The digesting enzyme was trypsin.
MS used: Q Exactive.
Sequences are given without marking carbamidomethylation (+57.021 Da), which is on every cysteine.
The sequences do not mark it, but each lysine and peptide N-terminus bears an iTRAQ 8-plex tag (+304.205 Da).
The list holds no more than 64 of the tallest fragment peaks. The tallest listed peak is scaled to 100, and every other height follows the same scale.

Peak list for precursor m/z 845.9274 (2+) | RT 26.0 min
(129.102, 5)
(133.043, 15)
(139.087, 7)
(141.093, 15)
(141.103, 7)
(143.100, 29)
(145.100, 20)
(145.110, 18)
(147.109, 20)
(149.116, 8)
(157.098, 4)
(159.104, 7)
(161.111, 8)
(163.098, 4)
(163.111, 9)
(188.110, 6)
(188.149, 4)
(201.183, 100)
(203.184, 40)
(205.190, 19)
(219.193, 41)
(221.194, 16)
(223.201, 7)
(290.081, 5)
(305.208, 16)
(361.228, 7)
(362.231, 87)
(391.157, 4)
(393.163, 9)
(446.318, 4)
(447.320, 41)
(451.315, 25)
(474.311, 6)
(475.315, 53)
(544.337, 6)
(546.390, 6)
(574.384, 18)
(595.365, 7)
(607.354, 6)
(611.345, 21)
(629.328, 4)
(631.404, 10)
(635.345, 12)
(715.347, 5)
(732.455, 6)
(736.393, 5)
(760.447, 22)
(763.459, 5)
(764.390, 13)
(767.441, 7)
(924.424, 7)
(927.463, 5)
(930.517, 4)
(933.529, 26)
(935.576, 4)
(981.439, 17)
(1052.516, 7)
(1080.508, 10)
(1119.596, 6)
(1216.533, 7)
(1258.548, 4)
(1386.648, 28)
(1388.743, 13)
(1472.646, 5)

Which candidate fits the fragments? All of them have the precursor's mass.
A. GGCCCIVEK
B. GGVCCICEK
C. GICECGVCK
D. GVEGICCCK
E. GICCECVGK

C
Matched b and y ions stand at 2 for A, 2 for B, 12 for C, 5 for D and 7 for E.

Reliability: 0.99
Annotated peaks: y1 +K at 451.315 | y2 +C at 611.345 | y4 +GV at 767.441 | y5 +C at 927.463 | y7 +CE at 1216.533 | b1 +G at 362.231 | b2 +I at 475.315 | b3 +C at 635.345 | b4 +E at 764.390 | b5 +C at 924.424 | b6 +G at 981.439 | b7 +V at 1080.508 | a2 at 447.320 | a3 at 607.354 | a4 at 736.393 | a7 at 1052.516 | Imm-C(cam) at 133.043 | tag ion at 305.208